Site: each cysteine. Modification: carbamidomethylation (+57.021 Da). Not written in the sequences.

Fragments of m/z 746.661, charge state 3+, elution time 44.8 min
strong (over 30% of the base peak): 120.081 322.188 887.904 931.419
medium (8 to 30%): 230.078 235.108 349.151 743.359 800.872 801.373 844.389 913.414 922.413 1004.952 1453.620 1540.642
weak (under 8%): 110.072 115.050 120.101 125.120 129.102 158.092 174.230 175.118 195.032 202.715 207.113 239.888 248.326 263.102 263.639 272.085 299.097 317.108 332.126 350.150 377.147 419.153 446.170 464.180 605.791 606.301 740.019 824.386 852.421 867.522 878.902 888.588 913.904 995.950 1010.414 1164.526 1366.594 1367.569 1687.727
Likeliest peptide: GGDFSSSDFQSRDSSQLDFR [99%]
Formula: C93H136N28O37
Species: Homo sapiens
Order not shown by the fragments: F9-Q10, S11-D13, S14-D18
Peak annotations: 175.12 y1, 322.19 y2, 852.42 y7, 605.79 y10 2+, 743.36 y12 2+, 800.87 y13 2+, 844.39 y14 2+, 887.90 y15 2+, 931.42 y16 2+, 1004.95 y17 2+, 115.05 b2, 230.08 b3, 377.15 b4, 464.18 b5, 158.09 y1-NH3, 878.90 y15-H2O 2+, 922.41 y16-H2O 2+, 995.95 y17-H2O 2+, 446.17 b5-H2O, 349.15 a4, 207.11 int. FS-CO, 235.11 int. FS, 263.10 int. DF, 120.08 imm(F), 801.37 y13 2+ M+1

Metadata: Sample: Homo sapiens. Experimental condition: strain: HAP1; material: cells; genotype: ADO knockout, transfected with JUNB-FLAG plasmid; health: chronic myelogenous leukemia derived cell line; treatment: non-targeting control siRNA; dose: 25 nM siRNA; medium: IMDM; extract: JUNB-FLAG immunoprecipitation (Flag-Trap), Arg-C digest. These are HCD spectra acquired on Orbitrap Eclipse.